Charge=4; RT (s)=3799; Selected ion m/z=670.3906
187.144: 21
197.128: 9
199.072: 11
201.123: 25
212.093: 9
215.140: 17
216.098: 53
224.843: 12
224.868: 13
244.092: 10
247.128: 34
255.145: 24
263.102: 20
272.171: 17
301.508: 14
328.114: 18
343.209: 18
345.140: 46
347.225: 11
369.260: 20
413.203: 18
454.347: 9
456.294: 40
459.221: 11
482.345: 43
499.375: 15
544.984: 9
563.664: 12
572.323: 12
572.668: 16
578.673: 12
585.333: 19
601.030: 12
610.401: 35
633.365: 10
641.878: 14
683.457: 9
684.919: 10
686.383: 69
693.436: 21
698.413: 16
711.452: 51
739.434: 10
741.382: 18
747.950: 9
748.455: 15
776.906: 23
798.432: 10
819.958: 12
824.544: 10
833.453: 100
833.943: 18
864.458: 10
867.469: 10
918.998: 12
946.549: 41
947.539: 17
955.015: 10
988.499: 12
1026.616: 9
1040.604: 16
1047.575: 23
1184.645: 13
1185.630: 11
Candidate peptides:
1) RLVLQTITDK(+57.02)GIVHTLFTEIAPR - 70%
Precursor neutral mass: 2677.533 Da
Assigned peaks:
int. TI-CO: 187.14
int. TI-H2O: 197.13
int. TI: 215.14
y2-NH3: 255.15
y2: 272.17
y3: 343.21
b6-H2O(2+): 347.23
b3: 369.26
a4: 454.35
y4: 456.29
int. TDK(+57.02)G: 459.22
b4: 482.35
y5: 585.33
b5: 610.40
b11-NH3(2+): 633.37
b11(2+): 641.88
a6: 683.46
y6: 686.38
b6-H2O: 693.44
b12(2+): 698.41
b6: 711.45
b13-NH3(2+): 739.43
b13(2+): 747.95
b13(2+) 13C: 748.46
y14(2+): 819.96
b7: 824.54
y7: 833.45
y16-H2O(2+): 919.00
y8: 946.55
b9: 1040.60
y9: 1047.58
y10: 1184.65

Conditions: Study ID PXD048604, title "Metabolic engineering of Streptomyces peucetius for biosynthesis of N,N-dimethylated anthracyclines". Sample species: Streptomyces peucetius subsp. caesius. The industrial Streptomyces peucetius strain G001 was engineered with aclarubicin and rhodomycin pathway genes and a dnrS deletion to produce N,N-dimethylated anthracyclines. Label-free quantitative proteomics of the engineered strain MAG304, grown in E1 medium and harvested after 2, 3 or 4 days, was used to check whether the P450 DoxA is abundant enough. Proteins were digested with trypsin. The fragmentation method was HCD, and the measurements were made on Q Exactive HF.